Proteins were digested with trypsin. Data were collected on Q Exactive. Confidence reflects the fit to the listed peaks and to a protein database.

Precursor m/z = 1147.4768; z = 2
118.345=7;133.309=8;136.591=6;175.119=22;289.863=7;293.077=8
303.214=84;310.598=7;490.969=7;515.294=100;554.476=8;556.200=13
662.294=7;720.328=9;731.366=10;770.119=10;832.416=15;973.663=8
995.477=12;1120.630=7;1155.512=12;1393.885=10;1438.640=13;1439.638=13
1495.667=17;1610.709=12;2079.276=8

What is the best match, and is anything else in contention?
NPDNDENGPWC(cam)YTTDPDKR (very high)

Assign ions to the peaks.
y1 at 175.119 | y2 at 303.214 | y4 at 515.294 | b5 at 556.200 | y10-H2O++ at 662.294 | y6 at 731.366 | y7 at 832.416 | y8 at 995.477 | y9 at 1155.512 | y11 at 1438.640 | y11 isotope at 1439.638 | y12 at 1495.667

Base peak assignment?
m/z: 515.294 | Ion: y4 | Description: the last 4 residues (PDKR), charge 1+

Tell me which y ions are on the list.
y1, y2, y4, y6, y7, y8, y9, y11 and y12.

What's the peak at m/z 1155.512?
m/z 1155.512 corresponds to y9, i.e. the last 9 residues (CYTTDPDKR), charge 1+.

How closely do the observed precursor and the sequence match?
Error in ppm: +2.1 (calculated m/z 1147.4744).